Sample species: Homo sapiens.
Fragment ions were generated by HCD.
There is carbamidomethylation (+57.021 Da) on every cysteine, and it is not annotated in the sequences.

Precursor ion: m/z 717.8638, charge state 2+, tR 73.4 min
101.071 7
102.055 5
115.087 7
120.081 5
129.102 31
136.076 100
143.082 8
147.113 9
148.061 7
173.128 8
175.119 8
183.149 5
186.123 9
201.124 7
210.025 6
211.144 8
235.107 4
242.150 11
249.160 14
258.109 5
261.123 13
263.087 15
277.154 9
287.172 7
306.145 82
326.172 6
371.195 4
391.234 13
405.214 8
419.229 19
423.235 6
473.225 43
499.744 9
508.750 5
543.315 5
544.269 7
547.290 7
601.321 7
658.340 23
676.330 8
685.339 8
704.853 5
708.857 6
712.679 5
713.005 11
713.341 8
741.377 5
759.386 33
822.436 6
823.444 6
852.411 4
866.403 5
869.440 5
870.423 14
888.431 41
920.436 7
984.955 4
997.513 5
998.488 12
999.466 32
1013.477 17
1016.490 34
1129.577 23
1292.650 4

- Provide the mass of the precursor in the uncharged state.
  M = (m/z − 1.00728) × 2 = 1433.713 Da.

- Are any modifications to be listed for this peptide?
  Nope.

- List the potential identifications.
  - AAYLQETGKPLDE 99%

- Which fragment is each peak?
  y1 = 148.061 | y2 = 263.087 | y4 = 473.225 | y5 = 601.321 | y6 = 658.340 | y7 = 759.386 | y8 = 888.431 | y9 = 1016.490 | y9^2 = 508.750 | y10 = 1129.577 | y11 = 1292.650 | b2 = 143.082 | b3 = 306.145 | b4 = 419.229 | b5 = 547.290 | b6 = 676.330 | y7-H2O = 741.377 | y7-H2O^2 = 371.195 | y8-H2O = 870.423 | y9-H2O = 998.488 | y9-NH3 = 999.466 | y9-H2O^2 = 499.744 | a2 = 115.087 | a4 = 391.234 | prec-H2O^2 = 708.857 | int. PL-CO = 183.149 | int. GK = 186.123 | int. PL = 211.144 | int. AY = 235.107 | int. LQ = 242.150 | int. YL-CO = 249.160 | int. QE = 258.109 | int. YL = 277.154 | int. TGK = 287.172 | int. PLD = 326.172 | int. YLQ = 405.214 | Q immonium = 101.071 | E immonium = 102.055 | Y immonium = 136.076